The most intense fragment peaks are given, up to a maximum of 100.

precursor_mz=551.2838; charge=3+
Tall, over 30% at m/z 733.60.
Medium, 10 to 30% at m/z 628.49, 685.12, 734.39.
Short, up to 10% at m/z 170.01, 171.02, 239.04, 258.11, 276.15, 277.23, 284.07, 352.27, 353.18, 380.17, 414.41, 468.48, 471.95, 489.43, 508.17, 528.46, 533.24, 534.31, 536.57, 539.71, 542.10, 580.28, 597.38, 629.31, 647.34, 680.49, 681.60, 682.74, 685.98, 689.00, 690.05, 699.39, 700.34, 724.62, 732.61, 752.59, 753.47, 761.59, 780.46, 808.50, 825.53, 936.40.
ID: WPIAELDKFFEEK [99%]
Theoretical neutral mass: 1650.8294 Da; Share of listed intensity explained: 63%; Cleavages seen: 7 of 12; Source protein: Glycine--tRNA ligase (glyQS, A0A1M5ZIQ0); Measured neutral mass: 1650.830 Da; Residues the ladder does not order: A4-E5, L6-D7, F9-E11, E12-K13
Labelled peaks: y2-H2O 258.11 | y2 276.15 | y6^2 414.41 | y12^3 489.43 | y8^2 528.46 | y10^2 628.49 | y11^2 685.12 | b11^2 689.00 | y5 699.39 | y5 isotope 700.34 | y12^2 733.60

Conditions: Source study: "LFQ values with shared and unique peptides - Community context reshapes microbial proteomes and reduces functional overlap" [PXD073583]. Synthetic consortia of gut-derived bacteria were grown as single cultures, pairwise cultures and four-member communities in YCFA medium with wheat straw fiber or fructose as the carbon source. Proteomes of cell pellets and supernatants were profiled to test how community partners, versus carbon source, shape each species' protein abundance and functional overlap. Conditions of this sample: medium: YCFA medium. Digestion protease: trypsin. Tandem mass spectra were obtained by CID. Fragment tolerance: 0.5 m/z.